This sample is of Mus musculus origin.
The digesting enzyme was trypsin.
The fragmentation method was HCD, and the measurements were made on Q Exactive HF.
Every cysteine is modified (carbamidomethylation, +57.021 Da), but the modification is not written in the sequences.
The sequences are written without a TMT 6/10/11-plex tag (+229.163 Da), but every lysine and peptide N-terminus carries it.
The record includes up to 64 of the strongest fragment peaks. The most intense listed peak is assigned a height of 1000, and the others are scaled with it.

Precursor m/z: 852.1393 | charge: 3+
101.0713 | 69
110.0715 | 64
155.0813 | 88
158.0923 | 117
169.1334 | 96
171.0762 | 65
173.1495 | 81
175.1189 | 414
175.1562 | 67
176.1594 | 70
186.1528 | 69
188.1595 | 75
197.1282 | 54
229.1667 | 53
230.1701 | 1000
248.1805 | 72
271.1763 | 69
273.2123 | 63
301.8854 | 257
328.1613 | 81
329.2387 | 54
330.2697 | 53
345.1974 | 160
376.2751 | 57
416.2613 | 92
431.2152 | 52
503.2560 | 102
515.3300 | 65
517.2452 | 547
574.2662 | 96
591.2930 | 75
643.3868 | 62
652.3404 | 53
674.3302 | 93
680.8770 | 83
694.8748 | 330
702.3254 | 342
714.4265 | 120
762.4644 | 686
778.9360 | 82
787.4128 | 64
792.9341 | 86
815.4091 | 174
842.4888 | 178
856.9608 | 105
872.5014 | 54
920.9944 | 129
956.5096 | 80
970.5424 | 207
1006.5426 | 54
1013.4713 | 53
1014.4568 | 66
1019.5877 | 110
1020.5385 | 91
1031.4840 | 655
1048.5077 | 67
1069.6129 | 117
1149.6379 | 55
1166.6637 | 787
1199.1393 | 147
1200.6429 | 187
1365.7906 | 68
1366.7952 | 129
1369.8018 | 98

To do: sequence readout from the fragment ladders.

The precursor at m/z 852.1393, charge 3+, has a neutral mass of 2553.396 Da.

y series, read from the C-terminus, starting from water plus a proton (19.018):
y1 175.1189: +156.1011 = R
y3 416.2613: +241.1424 = a gap that fits L/I + Q (order open)
y4 515.3300: +99.0687 = V
y5 643.3868: +128.0568 = Q
y6 714.4265: +71.0397 = A
y7 842.4888: +128.0623 = Q
y8 970.5424: +128.0536 = Q
y9 1069.6129: +99.0705 = V
y10 1166.6637: +97.0508 = P
Spacing between the final y ion and MH+: 1387.74 = a gap that this step does not resolve

Start at 1.007 (a proton) and follow the b series from the N-terminus:
b1 345.1974: +344.1901 = D with the terminal +229.16
b3 517.2452: +172.0478 = a gap that fits D + G (order open)
b4 574.2662: +57.0210 = G
b5 702.3254: +128.0592 = Q
b6 815.4091: +113.0837 = L/I
b8 1031.4840: +216.0749 = a gap that fits D + T, or E + S (order open)

The complement of y 1166.6637 lies 357.26 from b 1031.4840: K(+229.16)

Putting the steps together: D[172.0478 Da]GQL[216.0749 Da]KPVQQAQV[241.1424 Da]R. This is not a full sequence. L is written for L/I.

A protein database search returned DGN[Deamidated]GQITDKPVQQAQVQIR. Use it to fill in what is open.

GN[Deamidated] accounts for the 172.0478 gap (calc. 172.048).
TD accounts for the 216.0749 gap (calc. 216.075).
QI accounts for the 241.1424 gap (calc. 241.143).
Total: 2553.392 Da calculated, 2553.396 Da from the precursor.

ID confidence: confident, 98%
Peaks accounted for:
175.1189 → y1
416.2613 → y3
515.3300 → y4
643.3868 → y5
714.4265 → y6
842.4888 → y7
970.5424 → y8
1069.6129 → y9
1166.6637 → y10
762.4644 → y11^2
1019.5877 → y16^2
345.1974 → b1
517.2452 → b3
574.2662 → b4
702.3254 → b5
815.4091 → b6
1031.4840 → b8
694.8748 → b9^2
792.9341 → b11^2
856.9608 → b12^2
920.9944 → b13^2
956.5096 → b14^2
1020.5385 → b15^2
158.0923 → y1-NH3
271.1763 → y2-NH3
1149.6379 → y10-NH3
1013.4713 → b8-H2O
1014.4568 → b8-NH3
674.3302 → a5
787.4128 → a6
169.1334 → int. PV-CO
197.1282 → int. PV
328.1613 → int. QQA
652.3404 → int. PVQQAQ
101.0713 → immonium Q
230.1701 → intact tag